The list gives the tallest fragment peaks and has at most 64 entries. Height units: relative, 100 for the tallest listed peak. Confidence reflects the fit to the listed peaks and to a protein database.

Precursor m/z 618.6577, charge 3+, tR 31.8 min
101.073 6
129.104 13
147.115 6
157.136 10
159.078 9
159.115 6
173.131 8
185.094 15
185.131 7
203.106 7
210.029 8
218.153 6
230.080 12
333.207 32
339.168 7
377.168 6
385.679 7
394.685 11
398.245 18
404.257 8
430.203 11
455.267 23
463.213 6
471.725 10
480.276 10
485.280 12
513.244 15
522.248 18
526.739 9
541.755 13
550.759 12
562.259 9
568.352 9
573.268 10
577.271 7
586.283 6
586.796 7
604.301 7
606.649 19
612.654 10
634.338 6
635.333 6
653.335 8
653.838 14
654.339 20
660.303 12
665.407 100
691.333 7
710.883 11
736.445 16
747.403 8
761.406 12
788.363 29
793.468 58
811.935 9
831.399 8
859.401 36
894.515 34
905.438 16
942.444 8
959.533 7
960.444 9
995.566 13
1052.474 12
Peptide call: SVRDDSQATTGAPLGPGPK
Est. probability: 99%
Chemical formula: C77H128N24O29; Calculated mass: 1852.9279 Da; Precursor error: +12.6 ppm; Matched intensity: 62%; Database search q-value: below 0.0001; Species: Leuconostoc gelidum; Residues the ladder does not order: S1-D5, P16-P18
Marked peaks: 101.073 (immonium Q) | 129.104 (y1-H2O) | 147.115 (y1) | 159.078 (internal-TG) | 159.115 (a2) | 185.094 (internal-TT-H2O) | 203.106 (internal-TT) | 333.207 (y7^2) | 385.679 (b7-H2O^2) | 394.685 (b7^2) | 398.245 (y4) | 430.203 (b8^2) | 455.267 (y5) | 471.725 (b9-H2O^2) | 522.248 (b10-H2O^2) | 550.759 (b11-H2O^2) | 568.352 (y6) | 573.268 (b5) | 586.283 (b12-H2O^2) | 612.654 (precursor-H2O^3) | 660.303 (b6) | 665.407 (y7) | 736.445 (y8) | 788.363 (b7) | 793.468 (y9) | 859.401 (b8) | 894.515 (y10) | 942.444 (b9-H2O) | 960.444 (b9) | 995.566 (y11)

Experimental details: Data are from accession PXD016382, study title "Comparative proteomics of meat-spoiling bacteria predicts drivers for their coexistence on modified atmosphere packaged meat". Conditions of this sample: material: bacterial cells; medium: meat simulation medium; time: exponential growth phase. The digest was prepared with trypsin. The fragmentation method was HCD, and the measurements were made on Q Exactive HF-X.